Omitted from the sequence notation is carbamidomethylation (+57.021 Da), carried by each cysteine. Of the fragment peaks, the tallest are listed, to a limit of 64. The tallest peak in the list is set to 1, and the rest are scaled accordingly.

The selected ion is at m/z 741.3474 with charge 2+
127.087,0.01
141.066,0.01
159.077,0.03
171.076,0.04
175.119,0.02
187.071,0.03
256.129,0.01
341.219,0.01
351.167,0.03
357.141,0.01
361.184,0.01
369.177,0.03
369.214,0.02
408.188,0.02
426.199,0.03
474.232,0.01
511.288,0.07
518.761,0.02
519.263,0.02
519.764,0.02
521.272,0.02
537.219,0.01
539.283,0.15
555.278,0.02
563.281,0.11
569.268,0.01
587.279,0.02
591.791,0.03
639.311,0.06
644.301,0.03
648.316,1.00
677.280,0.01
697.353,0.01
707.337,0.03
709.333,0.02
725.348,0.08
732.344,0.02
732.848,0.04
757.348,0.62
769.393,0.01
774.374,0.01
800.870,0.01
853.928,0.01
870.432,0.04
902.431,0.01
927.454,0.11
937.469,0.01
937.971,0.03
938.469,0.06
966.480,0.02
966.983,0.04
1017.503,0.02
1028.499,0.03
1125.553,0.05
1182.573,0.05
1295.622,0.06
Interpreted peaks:
- y1 +R, 175.119
- y3 +GE, 361.184
- y4 +P[Oxidation], 474.232
- y5 +P[Oxidation], 587.279
- y6 +G, 644.301
- y7 +P[Oxidation], 757.348
- y8 +L, 870.432
- y9 +G, 927.454
- y10 +T, 1028.499
- y11 +P, 1125.553
- y11++, 563.281
- y12 +G, 1182.573
- y12++, 591.791
- y13 +P[Oxidation], 1295.622
- y13++, 648.316
- b2 +GE, 187.071
- b4 +P[Oxidation]G, 357.141
- b8, 725.348
- y5-H2O, 569.268
- y13-H2O++, 639.311
- b8-H2O, 707.337
- a2, 159.077
- a8, 697.353
- parent-H2O++, 732.344
- int(P[Oxidation]G), 171.076
- int(GPT), 256.129
- int(P[Oxidation]GPT), 369.177
- int(PTGL), 369.214
- int(P[Oxidation]GPTG), 426.199
- int(P[Oxidation]GPTGL), 539.283
- parent-H2O++ iso1, 732.848
Assignment: GEP[Oxidation]GPTGLP[Oxidation]GP[Oxidation]P[Oxidation]GER (probable)
Modified residues: oxidation on P3, oxidation on P9, oxidation on P11 and oxidation on P12
Formula: C61H96N18O25
Monoisotopic mass: 1480.6794 Da
Precursor error: +0.6 ppm
Share of listed intensity explained: 84%
Cleavages seen: 12 of 14
Taxon: Homo sapiens
Observed mass: 1480.680 Da
Order not shown by the fragments: G1-E2, G13-E14

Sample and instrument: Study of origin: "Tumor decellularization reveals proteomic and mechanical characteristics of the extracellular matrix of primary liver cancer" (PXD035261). The analysed material came from Homo sapiens. Proteolysis: trypsin. Data were collected with HCD fragmentation on Orbitrap Fusion Lumos.